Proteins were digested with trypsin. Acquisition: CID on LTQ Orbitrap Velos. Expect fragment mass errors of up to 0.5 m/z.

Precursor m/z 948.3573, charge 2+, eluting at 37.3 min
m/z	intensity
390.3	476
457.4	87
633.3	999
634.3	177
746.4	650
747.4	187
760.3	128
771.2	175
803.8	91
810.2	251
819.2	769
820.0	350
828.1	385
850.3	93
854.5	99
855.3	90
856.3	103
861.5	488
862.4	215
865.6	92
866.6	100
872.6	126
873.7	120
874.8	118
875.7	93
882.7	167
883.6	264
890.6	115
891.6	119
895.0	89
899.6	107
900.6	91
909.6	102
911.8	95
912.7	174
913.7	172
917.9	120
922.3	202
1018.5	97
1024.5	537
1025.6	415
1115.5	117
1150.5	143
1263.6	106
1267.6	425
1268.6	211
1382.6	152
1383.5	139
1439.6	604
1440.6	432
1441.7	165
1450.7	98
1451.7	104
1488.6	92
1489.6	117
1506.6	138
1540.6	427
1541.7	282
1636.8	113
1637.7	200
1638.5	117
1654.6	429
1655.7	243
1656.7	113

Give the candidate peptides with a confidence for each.
IQNTGDY(+79.97)YDLY(+79.97)GGEK
Certainty: 99%

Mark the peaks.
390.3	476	y4
457.4	87	b4
633.3	999	y5
634.3	177	y5 isotope
746.4	650	y6
747.4	187	y6 isotope
760.3	128	?
771.2	175	?
803.8	91	?
810.2	251	?
819.2	769	?
820.0	350	?
828.1	385	y13^2
850.3	93	?
854.5	99	b7-H2O
855.3	90	?
856.3	103	?
861.5	488	y7
862.4	215	y7 isotope
865.6	92	?
866.6	100	?
872.6	126	?
873.7	120	?
874.8	118	?
875.7	93	?
882.7	167	?
883.6	264	?
890.6	115	?
891.6	119	?
895.0	89	?
899.6	107	?
900.6	91	?
909.6	102	?
911.8	95	?
912.7	174	?
913.7	172	?
917.9	120	?
922.3	202	?
1018.5	97	b8-NH3
1024.5	537	y8
1025.6	415	y8 isotope
1115.5	117	?
1150.5	143	b9
1263.6	106	b10
1267.6	425	y9
1268.6	211	y9 isotope
1382.6	152	y10
1383.5	139	y10 isotope
1439.6	604	y11
1440.6	432	y11 isotope
1441.7	165	?
1450.7	98	?
1451.7	104	?
1488.6	92	b11-H2O
1489.6	117	b11-NH3
1506.6	138	b11
1540.6	427	y12
1541.7	282	y12 isotope
1636.8	113	?
1637.7	200	?
1638.5	117	?
1654.6	429	y13
1655.7	243	y13 isotope
1656.7	113	?

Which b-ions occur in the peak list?
b4, b9, b10 and b11.